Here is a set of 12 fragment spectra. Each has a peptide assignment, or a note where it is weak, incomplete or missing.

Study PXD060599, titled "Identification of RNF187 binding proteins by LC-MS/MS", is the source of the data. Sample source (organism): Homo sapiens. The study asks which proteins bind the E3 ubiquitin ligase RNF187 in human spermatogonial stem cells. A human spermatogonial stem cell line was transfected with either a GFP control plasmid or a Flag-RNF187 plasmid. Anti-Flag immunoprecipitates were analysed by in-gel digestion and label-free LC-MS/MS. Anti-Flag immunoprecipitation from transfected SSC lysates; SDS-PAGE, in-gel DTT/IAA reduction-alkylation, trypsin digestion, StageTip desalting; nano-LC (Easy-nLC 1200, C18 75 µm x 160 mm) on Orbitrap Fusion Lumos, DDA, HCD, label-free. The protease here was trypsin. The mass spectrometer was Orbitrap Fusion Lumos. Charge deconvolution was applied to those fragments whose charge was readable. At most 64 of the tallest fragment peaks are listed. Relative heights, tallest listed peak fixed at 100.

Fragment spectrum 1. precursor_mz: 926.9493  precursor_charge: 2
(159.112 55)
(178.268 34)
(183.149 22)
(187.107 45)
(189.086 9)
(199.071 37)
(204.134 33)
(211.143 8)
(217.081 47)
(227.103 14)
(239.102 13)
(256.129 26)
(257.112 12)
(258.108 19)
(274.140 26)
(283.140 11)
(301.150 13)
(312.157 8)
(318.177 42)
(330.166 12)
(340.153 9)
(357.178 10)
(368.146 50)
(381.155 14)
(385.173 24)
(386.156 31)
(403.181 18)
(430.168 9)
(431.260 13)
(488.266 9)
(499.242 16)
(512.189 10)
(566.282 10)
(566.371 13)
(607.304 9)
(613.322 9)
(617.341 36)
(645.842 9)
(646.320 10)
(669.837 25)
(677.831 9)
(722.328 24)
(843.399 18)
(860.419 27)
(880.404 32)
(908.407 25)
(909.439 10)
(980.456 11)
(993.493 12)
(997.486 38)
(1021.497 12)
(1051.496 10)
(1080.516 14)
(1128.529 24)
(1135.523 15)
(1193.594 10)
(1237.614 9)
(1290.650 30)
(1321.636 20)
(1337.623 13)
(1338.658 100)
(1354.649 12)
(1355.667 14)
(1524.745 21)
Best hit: unknown

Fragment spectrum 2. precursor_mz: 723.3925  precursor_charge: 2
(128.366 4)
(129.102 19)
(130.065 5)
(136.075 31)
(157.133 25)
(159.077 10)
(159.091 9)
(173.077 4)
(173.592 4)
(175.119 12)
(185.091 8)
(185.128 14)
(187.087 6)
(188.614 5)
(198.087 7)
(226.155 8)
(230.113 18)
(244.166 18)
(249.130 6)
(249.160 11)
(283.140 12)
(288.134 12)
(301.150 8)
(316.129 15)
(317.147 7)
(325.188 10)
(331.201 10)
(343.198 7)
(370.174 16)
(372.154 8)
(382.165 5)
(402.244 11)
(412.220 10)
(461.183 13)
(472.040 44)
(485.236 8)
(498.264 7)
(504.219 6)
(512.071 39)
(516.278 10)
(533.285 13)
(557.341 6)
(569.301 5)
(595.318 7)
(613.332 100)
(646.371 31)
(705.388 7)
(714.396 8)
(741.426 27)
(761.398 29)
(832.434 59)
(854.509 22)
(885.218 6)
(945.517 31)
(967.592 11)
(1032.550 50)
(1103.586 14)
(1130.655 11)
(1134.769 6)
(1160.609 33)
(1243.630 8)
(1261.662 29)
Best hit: AITGASLADIMAK(fo)R, highly likely
Modifications: formylation on K13
Source protein: Large ribosomal subunit protein eL24 (RPL24, P83731)
Residues: 81-94
Species: Homo sapiens
Stretches of unproven order: A1-I2, A12-K13
Fragment matches:
(128.366 4) "n/a"
(129.102 19) "n/a"
(130.065 5) "n/a"
(136.075 31) "n/a"
(157.133 25) "a2"
(159.077 10) "n/a"
(159.091 9) "n/a"
(173.077 4) "n/a"
(173.592 4) "n/a"
(175.119 12) "y1"
(185.091 8) "n/a"
(185.128 14) "b2"
(187.087 6) "n/a"
(188.614 5) "n/a"
(198.087 7) "n/a"
(226.155 8) "n/a"
(230.113 18) "internal TGA"
(244.166 18) "n/a"
(249.130 6) "n/a"
(249.160 11) "n/a"
(283.140 12) "n/a"
(288.134 12) "n/a"
(301.150 8) "n/a"
(316.129 15) "n/a"
(317.147 7) "internal TGAS"
(325.188 10) "b4-H2O"
(331.201 10) "n/a"
(343.198 7) "b4"
(370.174 16) "n/a"
(372.154 8) "n/a"
(382.165 5) "n/a"
(402.244 11) "y3"
(412.220 10) "n/a"
(461.183 13) "n/a"
(472.040 44) "n/a"
(485.236 8) "n/a"
(498.264 7) "n/a"
(504.219 6) "n/a"
(512.071 39) "n/a"
(516.278 10) "n/a"
(533.285 13) "y4"
(557.341 6) "n/a"
(569.301 5) "n/a"
(595.318 7) "n/a"
(613.332 100) "n/a"
(646.371 31) "y5"
(705.388 7) "n/a"
(714.396 8) "n/a"
(741.426 27) "n/a"
(761.398 29) "y6"
(832.434 59) "y7"
(854.509 22) "n/a"
(885.218 6) "n/a"
(945.517 31) "y8"
(967.592 11) "n/a"
(1032.550 50) "y9"
(1103.586 14) "y10"
(1130.655 11) "n/a"
(1134.769 6) "n/a"
(1160.609 33) "y11"
(1243.630 8) "n/a"
(1261.662 29) "y12"

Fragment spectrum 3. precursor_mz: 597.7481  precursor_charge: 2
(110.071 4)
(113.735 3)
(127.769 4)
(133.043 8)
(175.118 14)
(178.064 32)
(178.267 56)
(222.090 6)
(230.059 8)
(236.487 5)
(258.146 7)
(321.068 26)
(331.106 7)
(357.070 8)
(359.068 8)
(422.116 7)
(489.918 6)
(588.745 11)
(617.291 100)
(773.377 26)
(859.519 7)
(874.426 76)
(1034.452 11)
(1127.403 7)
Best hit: C(cam)C(cam)TK(fo)PESER, highly likely
Modifications: carbamidomethylation on C1, carbamidomethylation on C2 and formylation on K4
Source protein: Albumin (ALB, P02769)
Residues: 460-468
Species: Bos taurus
Stretches of unproven order: P5-E8
Fragment matches:
(110.071 4) "n/a"
(113.735 3) "n/a"
(127.769 4) "n/a"
(133.043 8) "a1"
(175.118 14) "y1"
(178.064 32) "n/a"
(178.267 56) "n/a"
(222.090 6) "n/a"
(230.059 8) "n/a"
(236.487 5) "n/a"
(258.146 7) "internal TK(fo)"
(321.068 26) "b2"
(331.106 7) "n/a"
(357.070 8) "n/a"
(359.068 8) "n/a"
(422.116 7) "b3"
(489.918 6) "n/a"
(588.745 11) "precursor-H2O++"
(617.291 100) "y5"
(773.377 26) "y6"
(859.519 7) "n/a"
(874.426 76) "y7"
(1034.452 11) "y8"
(1127.403 7) "n/a"

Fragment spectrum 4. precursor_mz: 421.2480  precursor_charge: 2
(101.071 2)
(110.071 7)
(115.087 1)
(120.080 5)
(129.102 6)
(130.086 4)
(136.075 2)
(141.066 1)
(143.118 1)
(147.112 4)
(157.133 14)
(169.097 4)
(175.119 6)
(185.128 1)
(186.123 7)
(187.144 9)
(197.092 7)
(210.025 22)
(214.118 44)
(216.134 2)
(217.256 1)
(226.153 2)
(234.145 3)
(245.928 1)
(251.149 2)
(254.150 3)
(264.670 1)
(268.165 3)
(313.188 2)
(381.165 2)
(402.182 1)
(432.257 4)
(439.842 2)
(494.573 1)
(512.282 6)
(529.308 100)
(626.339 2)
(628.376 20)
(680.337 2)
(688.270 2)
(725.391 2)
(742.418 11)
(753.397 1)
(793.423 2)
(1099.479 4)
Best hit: VNVPK(fo)TR, highly likely
Modifications: formylation on K5
Stretches of unproven order: K5-T6
Fragment matches:
(101.071 2) "n/a"
(110.071 7) "n/a"
(115.087 1) "n/a"
(120.080 5) "n/a"
(129.102 6) "n/a"
(130.086 4) "n/a"
(136.075 2) "n/a"
(141.066 1) "n/a"
(143.118 1) "n/a"
(147.112 4) "n/a"
(157.133 14) "n/a"
(169.097 4) "n/a"
(175.119 6) "y1"
(185.128 1) "n/a"
(186.123 7) "a2"
(187.144 9) "n/a"
(197.092 7) "b2-NH3"
(210.025 22) "n/a"
(214.118 44) "b2"
(216.134 2) "n/a"
(217.256 1) "n/a"
(226.153 2) "internal PK(fo)-CO"
(234.145 3) "n/a"
(245.928 1) "n/a"
(251.149 2) "n/a"
(254.150 3) "internal PK(fo)"
(264.670 1) "n/a"
(268.165 3) "n/a"
(313.188 2) "b3"
(381.165 2) "n/a"
(402.182 1) "n/a"
(432.257 4) "y3"
(439.842 2) "n/a"
(494.573 1) "n/a"
(512.282 6) "y4-NH3"
(529.308 100) "y4"
(626.339 2) "n/a"
(628.376 20) "y5"
(680.337 2) "n/a"
(688.270 2) "n/a"
(725.391 2) "y6-NH3"
(742.418 11) "y6"
(753.397 1) "n/a"
(793.423 2) "n/a"
(1099.479 4) "n/a"

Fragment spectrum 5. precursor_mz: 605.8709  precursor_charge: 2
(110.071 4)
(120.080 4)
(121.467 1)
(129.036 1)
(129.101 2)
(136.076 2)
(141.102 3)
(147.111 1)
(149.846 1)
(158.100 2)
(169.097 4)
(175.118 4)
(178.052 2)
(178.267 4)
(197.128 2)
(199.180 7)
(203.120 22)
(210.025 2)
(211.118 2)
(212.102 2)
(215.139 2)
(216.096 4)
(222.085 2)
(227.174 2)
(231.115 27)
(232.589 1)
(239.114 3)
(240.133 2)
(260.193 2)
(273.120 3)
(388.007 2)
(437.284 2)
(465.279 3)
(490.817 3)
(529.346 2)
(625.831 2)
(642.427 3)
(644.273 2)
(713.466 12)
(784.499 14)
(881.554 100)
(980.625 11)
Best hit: MVVPAALK(fo)VVR, highly likely
Modifications: formylation on K8
Stretches of unproven order: M1-V2, K8-V10
Fragment matches:
(110.071 4) "n/a"
(120.080 4) "n/a"
(121.467 1) "n/a"
(129.036 1) "n/a"
(129.101 2) "n/a"
(136.076 2) "n/a"
(141.102 3) "internal PA-CO"
(147.111 1) "n/a"
(149.846 1) "n/a"
(158.100 2) "n/a"
(169.097 4) "internal PA"
(175.118 4) "y1"
(178.052 2) "n/a"
(178.267 4) "n/a"
(197.128 2) "internal VP"
(199.180 7) "n/a"
(203.120 22) "a2"
(210.025 2) "n/a"
(211.118 2) "n/a"
(212.102 2) "n/a"
(215.139 2) "n/a"
(216.096 4) "n/a"
(222.085 2) "n/a"
(227.174 2) "n/a"
(231.115 27) "b2"
(232.589 1) "n/a"
(239.114 3) "n/a"
(240.133 2) "internal PAA"
(260.193 2) "n/a"
(273.120 3) "n/a"
(388.007 2) "n/a"
(437.284 2) "n/a"
(465.279 3) "n/a"
(490.817 3) "y9++"
(529.346 2) "y4"
(625.831 2) "n/a"
(642.427 3) "y5"
(644.273 2) "n/a"
(713.466 12) "y6"
(784.499 14) "y7"
(881.554 100) "y8"
(980.625 11) "y9"

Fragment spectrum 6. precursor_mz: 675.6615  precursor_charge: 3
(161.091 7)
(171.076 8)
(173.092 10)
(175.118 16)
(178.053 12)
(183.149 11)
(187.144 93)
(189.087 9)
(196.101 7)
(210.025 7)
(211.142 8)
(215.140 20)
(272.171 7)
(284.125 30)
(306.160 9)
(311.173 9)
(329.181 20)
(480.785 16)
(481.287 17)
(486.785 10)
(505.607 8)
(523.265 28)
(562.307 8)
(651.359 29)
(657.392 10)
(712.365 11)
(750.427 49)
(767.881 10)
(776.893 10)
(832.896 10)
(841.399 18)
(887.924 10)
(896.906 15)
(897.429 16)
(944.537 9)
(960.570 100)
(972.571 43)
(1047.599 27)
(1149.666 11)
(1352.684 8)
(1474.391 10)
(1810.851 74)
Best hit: TLEEEAKT(-h2o)HEAQIQEMR, less likely; TLEEEAKTHEAQIQE(-h2o)MR, less likely; TLEEEAKTHE(-h2o)AQIQEMR, less likely
The fragments leave the site open.
Fragment matches, taking the likeliest candidate:
(161.091 7) "n/a"
(171.076 8) "n/a"
(173.092 10) "n/a"
(175.118 16) "y1"
(178.053 12) "n/a"
(183.149 11) "n/a"
(187.144 93) "a2"
(189.087 9) "n/a"
(196.101 7) "n/a"
(210.025 7) "n/a"
(211.142 8) "n/a"
(215.140 20) "b2"
(272.171 7) "n/a"
(284.125 30) "n/a"
(306.160 9) "y2"
(311.173 9) "internal EAK-H2O"
(329.181 20) "internal EAK"
(480.785 16) "n/a"
(481.287 17) "n/a"
(486.785 10) "n/a"
(505.607 8) "n/a"
(523.265 28) "n/a"
(562.307 8) "n/a"
(651.359 29) "n/a"
(657.392 10) "n/a"
(712.365 11) "y12++"
(750.427 49) "n/a"
(767.881 10) "y13-H2O++"
(776.893 10) "y13++"
(832.896 10) "y14-NH3++"
(841.399 18) "y14++"
(887.924 10) "n/a"
(896.906 15) "y15-H2O++"
(897.429 16) "y15-NH3++"
(944.537 9) "n/a"
(960.570 100) "n/a"
(972.571 43) "n/a"
(1047.599 27) "n/a"
(1149.666 11) "n/a"
(1352.684 8) "y11"
(1474.391 10) "n/a"
(1810.851 74) "y15"

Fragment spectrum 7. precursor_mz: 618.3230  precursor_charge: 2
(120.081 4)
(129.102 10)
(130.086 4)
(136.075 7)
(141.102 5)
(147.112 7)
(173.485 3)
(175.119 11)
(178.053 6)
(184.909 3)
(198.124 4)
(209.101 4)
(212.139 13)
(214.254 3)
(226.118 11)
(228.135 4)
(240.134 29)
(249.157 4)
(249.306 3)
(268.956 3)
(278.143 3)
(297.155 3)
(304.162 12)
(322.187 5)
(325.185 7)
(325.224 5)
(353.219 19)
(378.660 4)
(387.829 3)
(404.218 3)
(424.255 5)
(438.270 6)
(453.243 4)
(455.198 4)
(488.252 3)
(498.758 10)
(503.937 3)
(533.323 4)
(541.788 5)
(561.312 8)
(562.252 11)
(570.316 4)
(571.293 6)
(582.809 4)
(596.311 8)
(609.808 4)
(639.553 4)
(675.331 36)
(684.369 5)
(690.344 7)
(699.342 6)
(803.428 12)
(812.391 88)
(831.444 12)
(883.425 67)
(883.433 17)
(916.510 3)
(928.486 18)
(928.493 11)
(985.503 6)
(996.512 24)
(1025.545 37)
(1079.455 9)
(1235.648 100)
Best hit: T(-h2o)GVLAHLEEER, highly likely
Modifications: dehydration on T1
Source protein: Myosin-11 (MYH11, P35749)
Residues: 772-782
Species: Homo sapiens
Stretches of unproven order: T1-V3
Fragment matches:
(120.081 4) "n/a"
(129.102 10) "n/a"
(130.086 4) "n/a"
(136.075 7) "n/a"
(141.102 5) "n/a"
(147.112 7) "n/a"
(173.485 3) "n/a"
(175.119 11) "y1"
(178.053 6) "n/a"
(184.909 3) "n/a"
(198.124 4) "n/a"
(209.101 4) "internal AH"
(212.139 13) "a3"
(214.254 3) "n/a"
(226.118 11) "n/a"
(228.135 4) "n/a"
(240.134 29) "b3"
(249.157 4) "n/a"
(249.306 3) "n/a"
(268.956 3) "n/a"
(278.143 3) "n/a"
(297.155 3) "n/a"
(304.162 12) "y2"
(322.187 5) "internal LAH"
(325.185 7) "n/a"
(325.224 5) "a4"
(353.219 19) "b4"
(378.660 4) "n/a"
(387.829 3) "n/a"
(404.218 3) "n/a"
(424.255 5) "b5"
(438.270 6) "n/a"
(453.243 4) "n/a"
(455.198 4) "n/a"
(488.252 3) "n/a"
(498.758 10) "y8++"
(503.937 3) "n/a"
(533.323 4) "a6"
(541.788 5) "n/a"
(561.312 8) "b6"
(562.252 11) "y4"
(570.316 4) "n/a"
(571.293 6) "n/a"
(582.809 4) "n/a"
(596.311 8) "n/a"
(609.808 4) "precursor-NH3++"
(639.553 4) "n/a"
(675.331 36) "y5"
(684.369 5) "n/a"
(690.344 7) "n/a"
(699.342 6) "n/a"
(803.428 12) "n/a"
(812.391 88) "y6"
(831.444 12) "n/a"
(883.425 67) "y7"
(883.433 17) "n/a"
(916.510 3) "n/a"
(928.486 18) "n/a"
(928.493 11) "n/a"
(985.503 6) "n/a"
(996.512 24) "y8"
(1025.545 37) "n/a"
(1079.455 9) "n/a"
(1235.648 100) "n/a"

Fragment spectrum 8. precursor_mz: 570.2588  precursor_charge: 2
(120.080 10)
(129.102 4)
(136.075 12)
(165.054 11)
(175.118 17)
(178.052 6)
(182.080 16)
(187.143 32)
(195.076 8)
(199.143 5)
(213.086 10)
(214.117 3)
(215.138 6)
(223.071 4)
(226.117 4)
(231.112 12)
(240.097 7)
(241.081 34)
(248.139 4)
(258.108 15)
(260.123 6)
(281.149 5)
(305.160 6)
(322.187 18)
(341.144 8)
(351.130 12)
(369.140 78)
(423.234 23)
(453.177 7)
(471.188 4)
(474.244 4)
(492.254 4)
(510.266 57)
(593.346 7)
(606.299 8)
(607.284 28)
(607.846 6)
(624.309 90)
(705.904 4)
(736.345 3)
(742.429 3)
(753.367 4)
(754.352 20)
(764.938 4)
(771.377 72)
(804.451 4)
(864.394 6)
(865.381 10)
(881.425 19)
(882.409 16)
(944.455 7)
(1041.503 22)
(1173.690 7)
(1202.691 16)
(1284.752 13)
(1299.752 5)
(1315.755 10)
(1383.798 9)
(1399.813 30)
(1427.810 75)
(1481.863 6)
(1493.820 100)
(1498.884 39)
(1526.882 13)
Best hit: EE(-h2o)QFNSTFR, about even; E(-h2o)EQFNSTFR, about even
The fragments leave the site open.
Source protein: Immunoglobulin heavy constant gamma 2 (IGHG2, P01859)
Residues: 172-180
Species: Homo sapiens
Fragment matches, taking the likeliest candidate:
(120.080 10) "Imm-F"
(129.102 4) "n/a"
(136.075 12) "n/a"
(165.054 11) "n/a"
(175.118 17) "y1"
(178.052 6) "n/a"
(182.080 16) "n/a"
(187.143 32) "n/a"
(195.076 8) "n/a"
(199.143 5) "n/a"
(213.086 10) "a2"
(214.117 3) "n/a"
(215.138 6) "n/a"
(223.071 4) "b2-H2O"
(226.117 4) "n/a"
(231.112 12) "n/a"
(240.097 7) "internal E(-h2o)Q"
(241.081 34) "b2"
(248.139 4) "n/a"
(258.108 15) "n/a"
(260.123 6) "n/a"
(281.149 5) "n/a"
(305.160 6) "y2-NH3"
(322.187 18) "y2"
(341.144 8) "a3"
(351.130 12) "b3-H2O"
(369.140 78) "b3"
(423.234 23) "y3"
(453.177 7) "n/a"
(471.188 4) "n/a"
(474.244 4) "n/a"
(492.254 4) "y4-H2O"
(510.266 57) "y4"
(593.346 7) "n/a"
(606.299 8) "y5-H2O"
(607.284 28) "y5-NH3"
(607.846 6) "n/a"
(624.309 90) "y5"
(705.904 4) "n/a"
(736.345 3) "n/a"
(742.429 3) "n/a"
(753.367 4) "y6-H2O"
(754.352 20) "y6-NH3"
(764.938 4) "n/a"
(771.377 72) "y6"
(804.451 4) "n/a"
(864.394 6) "n/a"
(865.381 10) "n/a"
(881.425 19) "y7-H2O"
(882.409 16) "y7-NH3"
(944.455 7) "n/a"
(1041.503 22) "n/a"
(1173.690 7) "n/a"
(1202.691 16) "n/a"
(1284.752 13) "n/a"
(1299.752 5) "n/a"
(1315.755 10) "n/a"
(1383.798 9) "n/a"
(1399.813 30) "n/a"
(1427.810 75) "n/a"
(1481.863 6) "n/a"
(1493.820 100) "n/a"
(1498.884 39) "n/a"
(1526.882 13) "n/a"

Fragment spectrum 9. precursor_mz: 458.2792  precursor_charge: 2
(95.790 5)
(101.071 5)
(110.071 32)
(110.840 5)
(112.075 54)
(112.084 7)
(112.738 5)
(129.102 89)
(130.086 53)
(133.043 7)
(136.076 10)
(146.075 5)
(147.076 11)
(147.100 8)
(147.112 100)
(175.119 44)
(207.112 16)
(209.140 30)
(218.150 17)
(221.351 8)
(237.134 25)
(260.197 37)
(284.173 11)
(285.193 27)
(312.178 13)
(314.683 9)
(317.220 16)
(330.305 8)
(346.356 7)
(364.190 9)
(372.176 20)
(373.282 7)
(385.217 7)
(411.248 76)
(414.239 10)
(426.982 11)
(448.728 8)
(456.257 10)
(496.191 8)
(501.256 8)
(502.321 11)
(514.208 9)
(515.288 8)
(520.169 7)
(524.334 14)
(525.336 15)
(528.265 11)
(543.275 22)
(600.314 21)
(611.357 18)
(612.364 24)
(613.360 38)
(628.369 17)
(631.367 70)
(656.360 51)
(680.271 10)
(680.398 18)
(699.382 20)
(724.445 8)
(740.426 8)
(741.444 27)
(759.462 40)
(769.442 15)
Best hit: K(fo)KEELLK, highly likely
Modifications: formylation on K1
Stretches of unproven order: none
Fragment matches:
(95.790 5) "n/a"
(101.071 5) "n/a"
(110.071 32) "n/a"
(110.840 5) "n/a"
(112.075 54) "n/a"
(112.084 7) "n/a"
(112.738 5) "n/a"
(129.102 89) "a1"
(130.086 53) "y1-NH3"
(133.043 7) "n/a"
(136.076 10) "n/a"
(146.075 5) "n/a"
(147.076 11) "n/a"
(147.100 8) "n/a"
(147.112 100) "y1"
(175.119 44) "n/a"
(207.112 16) "n/a"
(209.140 30) "n/a"
(218.150 17) "n/a"
(221.351 8) "n/a"
(237.134 25) "n/a"
(260.197 37) "y2"
(284.173 11) "n/a"
(285.193 27) "b2"
(312.178 13) "n/a"
(314.683 9) "n/a"
(317.220 16) "n/a"
(330.305 8) "n/a"
(346.356 7) "n/a"
(364.190 9) "n/a"
(372.176 20) "internal EEL"
(373.282 7) "y3"
(385.217 7) "n/a"
(411.248 76) "n/a"
(414.239 10) "b3"
(426.982 11) "n/a"
(448.728 8) "n/a"
(456.257 10) "n/a"
(496.191 8) "n/a"
(501.256 8) "n/a"
(502.321 11) "y4"
(514.208 9) "n/a"
(515.288 8) "n/a"
(520.169 7) "n/a"
(524.334 14) "n/a"
(525.336 15) "n/a"
(528.265 11) "n/a"
(543.275 22) "b4"
(600.314 21) "n/a"
(611.357 18) "n/a"
(612.364 24) "n/a"
(613.360 38) "y5-H2O"
(628.369 17) "a5"
(631.367 70) "y5"
(656.360 51) "b5"
(680.271 10) "n/a"
(680.398 18) "n/a"
(699.382 20) "n/a"
(724.445 8) "n/a"
(740.426 8) "n/a"
(741.444 27) "y6-H2O"
(759.462 40) "y6"
(769.442 15) "b6"

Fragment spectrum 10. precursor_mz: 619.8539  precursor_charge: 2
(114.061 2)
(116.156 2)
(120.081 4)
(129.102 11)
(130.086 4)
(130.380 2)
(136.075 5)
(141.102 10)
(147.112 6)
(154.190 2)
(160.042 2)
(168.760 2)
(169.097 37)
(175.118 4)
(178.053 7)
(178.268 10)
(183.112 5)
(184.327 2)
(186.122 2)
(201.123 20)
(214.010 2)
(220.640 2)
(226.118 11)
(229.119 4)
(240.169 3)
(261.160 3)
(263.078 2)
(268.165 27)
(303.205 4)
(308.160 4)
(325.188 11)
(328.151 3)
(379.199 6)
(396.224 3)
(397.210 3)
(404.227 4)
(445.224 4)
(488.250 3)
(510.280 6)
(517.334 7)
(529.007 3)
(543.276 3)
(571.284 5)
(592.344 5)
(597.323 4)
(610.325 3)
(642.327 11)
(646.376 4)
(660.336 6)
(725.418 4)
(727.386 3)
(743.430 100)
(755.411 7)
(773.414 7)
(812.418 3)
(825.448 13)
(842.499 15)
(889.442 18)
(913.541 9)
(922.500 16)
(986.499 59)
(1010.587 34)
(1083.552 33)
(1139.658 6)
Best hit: EVPAVPETLK(fo)K, highly likely
Modifications: formylation on K10
Source protein: Large ribosomal subunit protein uL30 (RPL7, P18124)
Residues: 10-20
Species: Homo sapiens
Stretches of unproven order: E1-V2, T8-L9
Fragment matches:
(114.061 2) "n/a"
(116.156 2) "n/a"
(120.081 4) "n/a"
(129.102 11) "y1-H2O"
(130.086 4) "y1-NH3"
(130.380 2) "n/a"
(136.075 5) "n/a"
(141.102 10) "n/a"
(147.112 6) "y1"
(154.190 2) "n/a"
(160.042 2) "n/a"
(168.760 2) "n/a"
(169.097 37) "n/a"
(175.118 4) "n/a"
(178.053 7) "n/a"
(178.268 10) "n/a"
(183.112 5) "n/a"
(184.327 2) "n/a"
(186.122 2) "n/a"
(201.123 20) "a2"
(214.010 2) "n/a"
(220.640 2) "n/a"
(226.118 11) "n/a"
(229.119 4) "b2"
(240.169 3) "n/a"
(261.160 3) "n/a"
(263.078 2) "n/a"
(268.165 27) "internal VPA"
(303.205 4) "y2"
(308.160 4) "b3-H2O"
(325.188 11) "n/a"
(328.151 3) "internal PET"
(379.199 6) "b4-H2O"
(396.224 3) "n/a"
(397.210 3) "b4"
(404.227 4) "n/a"
(445.224 4) "n/a"
(488.250 3) "n/a"
(510.280 6) "n/a"
(517.334 7) "y4"
(529.007 3) "n/a"
(543.276 3) "n/a"
(571.284 5) "n/a"
(592.344 5) "n/a"
(597.323 4) "internal PETLK(fo)"
(610.325 3) "n/a"
(642.327 11) "n/a"
(646.376 4) "y5"
(660.336 6) "n/a"
(725.418 4) "y6-H2O"
(727.386 3) "n/a"
(743.430 100) "y6"
(755.411 7) "n/a"
(773.414 7) "n/a"
(812.418 3) "n/a"
(825.448 13) "n/a"
(842.499 15) "y7"
(889.442 18) "n/a"
(913.541 9) "y8"
(922.500 16) "n/a"
(986.499 59) "n/a"
(1010.587 34) "y9"
(1083.552 33) "n/a"
(1139.658 6) "n/a"

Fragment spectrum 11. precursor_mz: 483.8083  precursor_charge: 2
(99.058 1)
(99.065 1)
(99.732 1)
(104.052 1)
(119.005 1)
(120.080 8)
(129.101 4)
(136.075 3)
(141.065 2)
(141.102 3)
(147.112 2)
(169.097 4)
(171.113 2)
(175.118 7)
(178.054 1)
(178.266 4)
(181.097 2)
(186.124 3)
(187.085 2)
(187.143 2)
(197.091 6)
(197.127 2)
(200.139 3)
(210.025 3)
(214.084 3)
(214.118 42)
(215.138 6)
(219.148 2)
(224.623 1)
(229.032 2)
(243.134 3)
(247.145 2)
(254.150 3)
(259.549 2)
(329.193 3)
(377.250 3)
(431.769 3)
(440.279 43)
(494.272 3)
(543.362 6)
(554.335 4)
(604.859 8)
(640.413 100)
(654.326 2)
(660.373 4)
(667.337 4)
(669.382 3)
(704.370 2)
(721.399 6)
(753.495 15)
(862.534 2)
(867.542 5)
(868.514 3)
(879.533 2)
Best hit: VNIPK(fo)VLR, highly likely
Modifications: formylation on K5
Stretches of unproven order: K5-L7
Fragment matches:
(99.058 1) "n/a"
(99.065 1) "n/a"
(99.732 1) "n/a"
(104.052 1) "n/a"
(119.005 1) "n/a"
(120.080 8) "n/a"
(129.101 4) "n/a"
(136.075 3) "n/a"
(141.065 2) "n/a"
(141.102 3) "n/a"
(147.112 2) "n/a"
(169.097 4) "n/a"
(171.113 2) "n/a"
(175.118 7) "y1"
(178.054 1) "n/a"
(178.266 4) "n/a"
(181.097 2) "n/a"
(186.124 3) "a2"
(187.085 2) "n/a"
(187.143 2) "n/a"
(197.091 6) "b2-NH3"
(197.127 2) "n/a"
(200.139 3) "n/a"
(210.025 3) "n/a"
(214.084 3) "n/a"
(214.118 42) "b2"
(215.138 6) "n/a"
(219.148 2) "n/a"
(224.623 1) "n/a"
(229.032 2) "n/a"
(243.134 3) "n/a"
(247.145 2) "n/a"
(254.150 3) "internal PK(fo)"
(259.549 2) "n/a"
(329.193 3) "n/a"
(377.250 3) "y6++"
(431.769 3) "n/a"
(440.279 43) "n/a"
(494.272 3) "n/a"
(543.362 6) "y4"
(554.335 4) "n/a"
(604.859 8) "n/a"
(640.413 100) "y5"
(654.326 2) "n/a"
(660.373 4) "n/a"
(667.337 4) "n/a"
(669.382 3) "n/a"
(704.370 2) "n/a"
(721.399 6) "n/a"
(753.495 15) "y6"
(862.534 2) "n/a"
(867.542 5) "y7"
(868.514 3) "n/a"
(879.533 2) "n/a"

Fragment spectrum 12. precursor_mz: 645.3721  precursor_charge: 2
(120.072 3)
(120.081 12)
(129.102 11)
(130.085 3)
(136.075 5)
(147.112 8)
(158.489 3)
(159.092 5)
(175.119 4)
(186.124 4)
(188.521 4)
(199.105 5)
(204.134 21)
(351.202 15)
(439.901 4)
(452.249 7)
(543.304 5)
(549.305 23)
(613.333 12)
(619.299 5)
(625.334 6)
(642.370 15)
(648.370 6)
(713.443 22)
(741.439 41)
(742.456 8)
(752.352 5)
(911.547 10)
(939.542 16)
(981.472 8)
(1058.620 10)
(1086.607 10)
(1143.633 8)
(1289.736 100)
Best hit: (+26)-RFVNVVPTFGK, more likely than not
Fragment matches:
(120.072 3) "n/a"
(120.081 12) "Imm-F"
(129.102 11) "y1-H2O"
(130.085 3) "y1-NH3"
(136.075 5) "n/a"
(147.112 8) "y1"
(158.489 3) "n/a"
(159.092 5) "n/a"
(175.119 4) "n/a"
(186.124 4) "y2-H2O"
(188.521 4) "n/a"
(199.105 5) "n/a"
(204.134 21) "y2"
(351.202 15) "y3"
(439.901 4) "n/a"
(452.249 7) "y4"
(543.304 5) "b4"
(549.305 23) "y5"
(613.333 12) "n/a"
(619.299 5) "n/a"
(625.334 6) "n/a"
(642.370 15) "b5"
(648.370 6) "y6"
(713.443 22) "a6"
(741.439 41) "b6"
(742.456 8) "n/a"
(752.352 5) "n/a"
(911.547 10) "a8"
(939.542 16) "b8"
(981.472 8) "n/a"
(1058.620 10) "a9"
(1086.607 10) "b9"
(1143.633 8) "b10"
(1289.736 100) "precursor"